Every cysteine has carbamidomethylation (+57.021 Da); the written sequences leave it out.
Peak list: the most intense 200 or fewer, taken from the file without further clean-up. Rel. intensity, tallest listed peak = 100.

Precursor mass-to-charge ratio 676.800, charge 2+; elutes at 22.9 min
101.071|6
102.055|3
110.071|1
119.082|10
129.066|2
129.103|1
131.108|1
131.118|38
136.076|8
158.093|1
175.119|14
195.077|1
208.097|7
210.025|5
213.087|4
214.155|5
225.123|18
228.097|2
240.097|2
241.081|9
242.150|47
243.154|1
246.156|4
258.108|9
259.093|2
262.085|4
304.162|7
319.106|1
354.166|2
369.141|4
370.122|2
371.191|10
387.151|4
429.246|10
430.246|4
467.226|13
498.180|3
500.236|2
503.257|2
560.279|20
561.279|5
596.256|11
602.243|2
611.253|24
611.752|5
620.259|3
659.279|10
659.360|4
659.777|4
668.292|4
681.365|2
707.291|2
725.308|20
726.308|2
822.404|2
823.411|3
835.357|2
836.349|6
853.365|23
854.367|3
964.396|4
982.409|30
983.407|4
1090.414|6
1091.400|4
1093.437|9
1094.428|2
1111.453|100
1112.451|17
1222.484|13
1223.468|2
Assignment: LQEEQEEYER
Confidence: 99%
Chemical formula: C56H85N15O24
Monoisotopic mass: 1351.5892 Da
Share of listed intensity explained: 71%
Bond coverage: 8 of 9
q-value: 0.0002
Protein: Heat shock protein, putative (BN1205_076550, A0A0F7V187)
Protein positions: 514-523
Fragment annotation: y1 (175.12), y2 (304.16), y3 (467.23), y5 (725.31), y6 (853.37), y7 (982.41), y8 (1111.45), y9(2+) (620.26), b2 (242.15), b3 (371.19), b4 (500.24), y1-NH3 (158.09), y5-H2O (707.29), y6-H2O (835.36), y6-NH3 (836.35), y7-H2O (964.40), y8-H2O (1093.44), y9-NH3 (1222.48), y9-H2O(2+) (611.25), b2-NH3 (225.12), b3-NH3 (354.17), a2 (214.16), precursor-NH3(2+) (668.29), internal-QE-H2O (240.10), internal-EE-H2O (241.08), internal-QE (258.11), internal-EE (259.09), internal-QEE-H2O (369.14), internal-QEE (387.15), imm Q (101.07), imm E (102.06), imm Y (136.08), b2+i (243.15), y9-H2O(2+)+i (611.75), y5+i (726.31), y6+i (854.37), y7+i (983.41), y8+i (1112.45)

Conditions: Derived from Toxoplasma gondii RH. Recorded for this sample: strain: RH Δku80 TATi; material: tachyzoites; treatment: biotin; dose: 150 µM; time: 24 h; medium: ED1 medium in human foreskin fibroblasts; extract: streptavidin pulldown. The protein sample was treated with trypsin for digestion. MS instrument: Q Exactive.